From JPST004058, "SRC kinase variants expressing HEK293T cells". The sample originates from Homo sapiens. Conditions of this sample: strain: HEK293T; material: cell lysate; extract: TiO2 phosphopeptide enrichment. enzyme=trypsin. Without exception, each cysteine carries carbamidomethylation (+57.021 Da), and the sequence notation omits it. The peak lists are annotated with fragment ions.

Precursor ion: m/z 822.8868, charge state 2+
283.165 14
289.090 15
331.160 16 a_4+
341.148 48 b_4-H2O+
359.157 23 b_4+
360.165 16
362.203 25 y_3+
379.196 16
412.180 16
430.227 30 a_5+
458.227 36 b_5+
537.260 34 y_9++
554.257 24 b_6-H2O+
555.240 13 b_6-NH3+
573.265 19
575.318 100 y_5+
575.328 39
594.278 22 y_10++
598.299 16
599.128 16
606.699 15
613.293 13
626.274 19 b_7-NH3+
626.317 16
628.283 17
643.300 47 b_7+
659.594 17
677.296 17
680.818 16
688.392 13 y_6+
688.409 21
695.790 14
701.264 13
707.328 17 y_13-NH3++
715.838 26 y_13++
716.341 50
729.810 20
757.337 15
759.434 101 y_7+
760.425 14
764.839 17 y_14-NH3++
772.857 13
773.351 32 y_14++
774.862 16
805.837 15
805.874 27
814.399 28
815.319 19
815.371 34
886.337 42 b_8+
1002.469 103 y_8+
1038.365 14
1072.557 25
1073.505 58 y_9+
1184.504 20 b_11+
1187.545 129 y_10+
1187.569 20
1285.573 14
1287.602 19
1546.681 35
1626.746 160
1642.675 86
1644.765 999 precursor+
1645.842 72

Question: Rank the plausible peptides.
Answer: VDGSVNAY[Phospho]AINVSQK [very strong]

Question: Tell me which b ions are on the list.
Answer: b4, b5, b7, b8 and b11.

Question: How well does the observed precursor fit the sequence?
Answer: Calculated m/z: 822.8851; error: +2.1 ppm.

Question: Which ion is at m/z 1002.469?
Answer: At m/z 1002.469 the ion is y_8+, which denotes the last 8 residues (YAINVSQK), charge 1+.